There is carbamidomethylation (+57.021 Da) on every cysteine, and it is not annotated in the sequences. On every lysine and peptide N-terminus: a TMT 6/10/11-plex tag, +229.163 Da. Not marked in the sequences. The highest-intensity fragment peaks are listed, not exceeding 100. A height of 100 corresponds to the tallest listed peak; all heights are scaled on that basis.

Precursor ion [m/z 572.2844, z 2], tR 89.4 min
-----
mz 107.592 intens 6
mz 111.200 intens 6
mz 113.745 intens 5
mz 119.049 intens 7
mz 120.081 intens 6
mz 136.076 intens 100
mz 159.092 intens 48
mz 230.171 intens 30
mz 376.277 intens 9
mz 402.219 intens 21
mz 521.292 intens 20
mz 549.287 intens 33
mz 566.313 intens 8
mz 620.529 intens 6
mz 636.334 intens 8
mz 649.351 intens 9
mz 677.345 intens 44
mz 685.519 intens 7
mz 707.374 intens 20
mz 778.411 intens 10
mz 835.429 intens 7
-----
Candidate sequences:
- DGFQWYV [75%]
Observed mass: 1142.554 Da
Peak labels: 136.076 Imm-Y, 159.092 Imm-W, 677.345 b4, 549.287 b3, 230.171 tag ion, 402.219 b2, 521.292 a3, 649.351 a4, 120.081 Imm-F

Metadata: The sample originates from Danio rerio. The protease here was trypsin. The instrument in this experiment was Q Exactive.